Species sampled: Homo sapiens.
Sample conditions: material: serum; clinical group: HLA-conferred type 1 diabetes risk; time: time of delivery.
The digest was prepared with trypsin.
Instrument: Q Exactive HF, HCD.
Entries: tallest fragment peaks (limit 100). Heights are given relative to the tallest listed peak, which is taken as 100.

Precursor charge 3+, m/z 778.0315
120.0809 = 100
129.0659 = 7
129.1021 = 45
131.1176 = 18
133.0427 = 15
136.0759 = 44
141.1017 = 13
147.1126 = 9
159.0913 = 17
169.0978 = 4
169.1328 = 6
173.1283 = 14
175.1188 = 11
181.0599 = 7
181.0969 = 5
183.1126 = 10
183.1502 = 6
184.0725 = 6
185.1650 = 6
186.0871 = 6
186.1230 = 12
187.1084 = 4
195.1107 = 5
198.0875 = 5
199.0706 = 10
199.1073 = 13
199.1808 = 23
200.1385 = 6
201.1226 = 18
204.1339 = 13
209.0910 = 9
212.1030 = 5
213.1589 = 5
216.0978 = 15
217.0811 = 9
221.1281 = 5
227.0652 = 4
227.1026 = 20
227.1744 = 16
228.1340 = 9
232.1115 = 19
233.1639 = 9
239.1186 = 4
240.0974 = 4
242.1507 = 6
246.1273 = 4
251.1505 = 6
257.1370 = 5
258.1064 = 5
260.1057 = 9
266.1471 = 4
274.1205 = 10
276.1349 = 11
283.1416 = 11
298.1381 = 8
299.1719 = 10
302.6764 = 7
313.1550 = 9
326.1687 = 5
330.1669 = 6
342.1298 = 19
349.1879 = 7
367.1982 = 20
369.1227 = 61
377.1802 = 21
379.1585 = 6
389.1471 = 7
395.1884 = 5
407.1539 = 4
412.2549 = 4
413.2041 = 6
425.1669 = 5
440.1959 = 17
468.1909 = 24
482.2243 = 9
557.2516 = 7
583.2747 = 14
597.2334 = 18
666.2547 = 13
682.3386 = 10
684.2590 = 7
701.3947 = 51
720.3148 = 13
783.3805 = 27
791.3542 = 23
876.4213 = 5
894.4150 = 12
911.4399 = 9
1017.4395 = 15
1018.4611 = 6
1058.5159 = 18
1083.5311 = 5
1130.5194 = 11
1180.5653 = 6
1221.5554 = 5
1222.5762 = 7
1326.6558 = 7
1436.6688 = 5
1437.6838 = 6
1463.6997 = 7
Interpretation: [Glu->pyro-Glu]-EPC[Carbamidomethyl]VESLVSQYFQTVTDYGK, more likely than not
Neutral mass: 2331.073 Da
Peak identities: 147.1126 (y1), 204.1339 (y2), 367.1982 (y3), 482.2243 (y4), 583.2747 (y5), 682.3386 (y6), 783.3805 (y7), 911.4399 (y8), 1058.5159 (y9), 1436.6688 (y12), 209.0910 (b2), 369.1227 (b3), 468.1909 (b4), 597.2334 (b5), 684.2590 (b6), 129.1021 (y1-H2O), 186.1230 (y2-H2O), 187.1084 (y2-NH3), 349.1879 (y3-H2O), 894.4150 (y8-NH3), 666.2547 (b6-H2O), 181.0969 (a2), 440.1959 (a4), 330.1669 (int(ESL)), 377.1802 (int(FQT)), 379.1585 (int(SQY)), 389.1471 (int(C[Carbamidomethyl]VE)), 120.0809 (imm. F), 133.0427 (imm. C(cam)), 136.0759 (imm. Y), 1437.6838 (y12 isotope)